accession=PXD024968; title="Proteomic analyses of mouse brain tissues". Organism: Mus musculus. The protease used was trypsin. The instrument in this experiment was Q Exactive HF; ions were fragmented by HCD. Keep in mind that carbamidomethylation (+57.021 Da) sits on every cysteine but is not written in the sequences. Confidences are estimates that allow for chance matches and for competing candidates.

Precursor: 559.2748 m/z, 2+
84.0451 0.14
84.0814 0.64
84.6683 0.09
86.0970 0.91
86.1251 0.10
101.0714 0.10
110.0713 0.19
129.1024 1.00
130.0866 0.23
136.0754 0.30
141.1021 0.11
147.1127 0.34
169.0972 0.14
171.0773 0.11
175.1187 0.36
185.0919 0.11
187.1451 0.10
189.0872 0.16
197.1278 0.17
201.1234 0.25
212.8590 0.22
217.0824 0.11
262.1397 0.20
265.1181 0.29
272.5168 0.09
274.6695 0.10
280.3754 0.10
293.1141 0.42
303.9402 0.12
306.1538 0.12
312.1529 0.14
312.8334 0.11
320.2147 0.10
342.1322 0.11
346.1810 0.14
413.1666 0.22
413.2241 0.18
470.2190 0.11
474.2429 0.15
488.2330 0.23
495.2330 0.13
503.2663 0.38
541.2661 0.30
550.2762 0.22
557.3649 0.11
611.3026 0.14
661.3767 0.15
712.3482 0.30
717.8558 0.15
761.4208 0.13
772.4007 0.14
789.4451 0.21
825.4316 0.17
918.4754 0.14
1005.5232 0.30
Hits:
1. YEITHQGNR [99%]
Modified residues: none; Molecular formula: C47H72N16O16; Calculated monoisotopic mass: 1116.5312 Da; Error: +3.4 ppm; Share of listed intensity explained: 35%; Backbone bonds with an ion: 6 of 8; Protein match: Alpha-protein kinase 3 (Alpk3, Q924C5); Location: 126-134; Taxon: Mus musculus; Neutral mass: 1116.535 Da; Order not fixed by the main ion series: Y1-E2, G7-N8
Peak identities: imm. L/I (86.0970); b2 (293.1141); y1 (175.1187); y6 (712.3482); imm. Y (136.0754); a2 (265.1181); precursor-H2O^2 (550.2762); imm. H (110.0713); y7^2 (413.2241); y7 (825.4316); y4 (474.2429); y5 (611.3026); imm. E-H2O (84.0451); y3 (346.1810); y5^2 (306.1538); imm. Q (101.0714)